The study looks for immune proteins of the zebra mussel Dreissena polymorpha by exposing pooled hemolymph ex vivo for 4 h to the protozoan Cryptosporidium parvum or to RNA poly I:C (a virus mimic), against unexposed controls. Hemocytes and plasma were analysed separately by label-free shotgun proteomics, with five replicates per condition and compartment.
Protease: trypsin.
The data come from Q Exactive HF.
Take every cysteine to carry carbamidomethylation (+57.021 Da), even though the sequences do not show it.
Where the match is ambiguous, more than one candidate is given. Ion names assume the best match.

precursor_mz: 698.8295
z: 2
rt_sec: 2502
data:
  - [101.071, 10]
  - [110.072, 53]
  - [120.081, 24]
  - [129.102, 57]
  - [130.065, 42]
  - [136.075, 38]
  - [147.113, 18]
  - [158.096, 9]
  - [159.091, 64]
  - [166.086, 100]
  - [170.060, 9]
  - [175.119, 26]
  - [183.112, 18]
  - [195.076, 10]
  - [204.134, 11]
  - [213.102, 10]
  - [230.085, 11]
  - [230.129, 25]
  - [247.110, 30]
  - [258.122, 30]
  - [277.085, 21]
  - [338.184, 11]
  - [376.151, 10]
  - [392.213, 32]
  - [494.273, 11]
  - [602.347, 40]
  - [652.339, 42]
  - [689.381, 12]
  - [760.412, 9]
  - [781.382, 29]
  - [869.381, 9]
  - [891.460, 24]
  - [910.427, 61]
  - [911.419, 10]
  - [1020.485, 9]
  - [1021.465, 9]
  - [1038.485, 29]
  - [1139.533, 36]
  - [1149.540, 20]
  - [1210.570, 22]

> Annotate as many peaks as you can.
175.119 is y1 +R; 338.184 is y2 +Y; 494.273 is y4 +GV; 652.339 is y6 +SA; 781.382 is y7 +E; 910.427 is y8 +E; 1038.485 is y9 +Q; 1139.533 is y10 +T; 1210.570 is y11 +A; 258.122 is b2 +WA; 1021.465 is y9-NH3; 230.129 is a2; 101.071 is Imm-Q; 136.075 is Imm-Y; 159.091 is Imm-W

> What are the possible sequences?
WATQEESAGVYR (99%)

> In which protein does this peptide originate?
Chitin-binding type-2 domain-containing protein (DPMN_002023, A0A9D4MM16), residues 202 to 213.

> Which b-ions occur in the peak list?
b2.